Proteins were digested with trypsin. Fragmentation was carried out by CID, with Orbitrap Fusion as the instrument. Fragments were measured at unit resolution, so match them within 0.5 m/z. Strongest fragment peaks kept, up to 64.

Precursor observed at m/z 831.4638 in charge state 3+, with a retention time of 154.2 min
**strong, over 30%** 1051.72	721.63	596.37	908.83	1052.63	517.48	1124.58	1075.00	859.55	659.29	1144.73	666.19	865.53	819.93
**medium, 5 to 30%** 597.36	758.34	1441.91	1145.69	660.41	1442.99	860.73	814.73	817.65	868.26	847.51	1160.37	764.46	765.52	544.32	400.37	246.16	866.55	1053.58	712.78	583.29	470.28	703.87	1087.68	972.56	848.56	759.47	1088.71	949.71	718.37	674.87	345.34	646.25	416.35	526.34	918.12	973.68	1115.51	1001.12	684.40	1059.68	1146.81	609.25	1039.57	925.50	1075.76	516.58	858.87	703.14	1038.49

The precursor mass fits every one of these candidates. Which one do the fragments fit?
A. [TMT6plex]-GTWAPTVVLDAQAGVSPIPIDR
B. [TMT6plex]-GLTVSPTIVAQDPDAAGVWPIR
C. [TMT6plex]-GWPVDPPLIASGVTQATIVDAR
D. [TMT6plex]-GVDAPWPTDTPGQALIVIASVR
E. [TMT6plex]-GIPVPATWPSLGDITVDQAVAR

E
b and y ions matched in the spectrum: 1 for A, 1 for B, 4 for C, 2 for D and 18 for E.

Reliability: high, 99%
Explained peaks: 246.16: y2 +AR, 345.34: y3 +V, 416.35: y4 +A, 544.32: y5 +Q, 659.29: y6 +D, 758.34: y7 +V, 859.55: y8 +T, 972.56: y9 +I, 1087.68: y10 +D, 1144.73: y11 +G, 1441.91: y14 +PSL, 721.63: y14(2+), 814.73: y15(2+) +W, 400.37: b2 +[TMT6plex]-GI, 596.37: b4 +PV, 764.46: b6 +PA, 865.53: b7 +T, 1051.72: b8 +W, 674.87: b11(2+) +PSL, 703.87: b12(2+) +G, 817.65: b14(2+) +DI, 868.26: b15(2+) +T, 1075.00: b19(2+), 1124.58: b20(2+) +V, 847.51: b7-H2O, 666.19: b11-H2O(2+), 858.87: b15-H2O(2+), 908.83: b16-H2O(2+), 597.36: b4 iso1, 660.41: y6 iso1, 759.47: y7 iso1, 848.56: b7-H2O iso1, 860.73: y8 iso1, 866.55: b7 iso1, 973.68: y9 iso1, 1052.63: b8 iso1, 1145.69: y11 iso1, 1442.99: y14 iso1